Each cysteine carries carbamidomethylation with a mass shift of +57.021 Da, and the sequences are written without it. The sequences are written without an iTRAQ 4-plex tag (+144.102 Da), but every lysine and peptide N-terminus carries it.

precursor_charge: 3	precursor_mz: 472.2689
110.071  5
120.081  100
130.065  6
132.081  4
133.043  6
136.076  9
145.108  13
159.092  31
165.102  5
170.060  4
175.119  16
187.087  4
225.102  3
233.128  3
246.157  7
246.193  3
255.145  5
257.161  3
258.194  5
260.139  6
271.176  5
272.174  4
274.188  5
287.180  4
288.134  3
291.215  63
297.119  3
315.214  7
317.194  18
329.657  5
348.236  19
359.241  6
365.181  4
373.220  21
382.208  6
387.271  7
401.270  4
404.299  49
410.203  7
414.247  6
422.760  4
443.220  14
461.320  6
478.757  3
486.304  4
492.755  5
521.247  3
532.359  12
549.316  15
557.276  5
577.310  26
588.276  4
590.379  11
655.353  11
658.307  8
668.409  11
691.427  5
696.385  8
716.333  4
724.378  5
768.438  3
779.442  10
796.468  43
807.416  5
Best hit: TAPYFTWIK
Confidence: confident, 99%
Alternatives: nothing close
Modified residues: only the fixed ones | Formula: C65[13C]6H103N13[15N]2O15 | Calculated mass: 1413.7900 Da | Intensity explained: 56% | Precursor neutral mass: 1413.785 Da | Residues whose order the peaks leave open: none
Annotated peaks: 120.081 F immonium, 136.076 Y immonium, 145.108 tag ion, 159.092 W immonium, 246.157 b1, 260.139 internal TW-28, 274.188 y1-17, 287.180 y3-17^2, 288.134 internal TW, 291.215 y1, 317.194 b2, 387.271 y2-17, 404.299 y2, 414.247 b3, 549.316 a4, 577.310 b4, 590.379 y3, 691.427 y4, 696.385 a5, 724.378 b5, 807.416 b6-18

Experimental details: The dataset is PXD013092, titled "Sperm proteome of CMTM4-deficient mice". The sample derives from Mus musculus. Experimental condition: material: sperm; itraq mix: Cmtm4 knockout and wild type. Proteolysis was carried out with trypsin. Instrument used: Q Exactive.